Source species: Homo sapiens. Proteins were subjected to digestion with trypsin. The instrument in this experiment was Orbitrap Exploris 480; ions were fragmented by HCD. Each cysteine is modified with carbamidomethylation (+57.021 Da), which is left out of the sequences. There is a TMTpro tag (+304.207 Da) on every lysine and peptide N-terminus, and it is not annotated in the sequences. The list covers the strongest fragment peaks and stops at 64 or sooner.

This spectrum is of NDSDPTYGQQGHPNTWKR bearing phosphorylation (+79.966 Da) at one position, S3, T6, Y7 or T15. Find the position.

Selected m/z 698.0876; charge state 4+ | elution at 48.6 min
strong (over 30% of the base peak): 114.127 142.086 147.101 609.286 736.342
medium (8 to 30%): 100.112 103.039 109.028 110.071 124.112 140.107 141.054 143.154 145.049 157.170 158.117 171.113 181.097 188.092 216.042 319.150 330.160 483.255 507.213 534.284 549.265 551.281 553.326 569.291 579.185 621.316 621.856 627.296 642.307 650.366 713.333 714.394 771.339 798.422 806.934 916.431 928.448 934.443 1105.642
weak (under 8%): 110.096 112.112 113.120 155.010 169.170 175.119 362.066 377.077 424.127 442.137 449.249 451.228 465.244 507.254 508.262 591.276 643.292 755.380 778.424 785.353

It is Y7, and not T6, that fits y12++ at 928.448 and b6 at 934.443. The observation of b3 at 621.316, b4 at 736.342 and b6 at 934.443 is consistent with Y7 and inconsistent with S3. The observation of y6++ at 553.326, y8++ at 650.366 and y11++ at 806.934 is consistent with Y7 and inconsistent with T15. The modification is assigned to Y7: NDSDPTY(ph)GQQGHPNTWKR.

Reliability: almost certain
Peak labels: 110.071 (immonium H), 175.119 (y1), 216.042 (immonium Y(ph)), 424.127 (int PTY(ph)-H2O), 442.137 (int PTY(ph)), 534.284 (b2), 553.326 (y6++), 621.316 (b3), 621.856 (y7++), 650.366 (y8++), 714.394 (y9++), 736.342 (b4), 778.424 (y10++), 798.422 (y11-NH3++), 806.934 (y11++), 916.431 (b6-H2O), 928.448 (y12++), 934.443 (b6), 1105.642 (y6)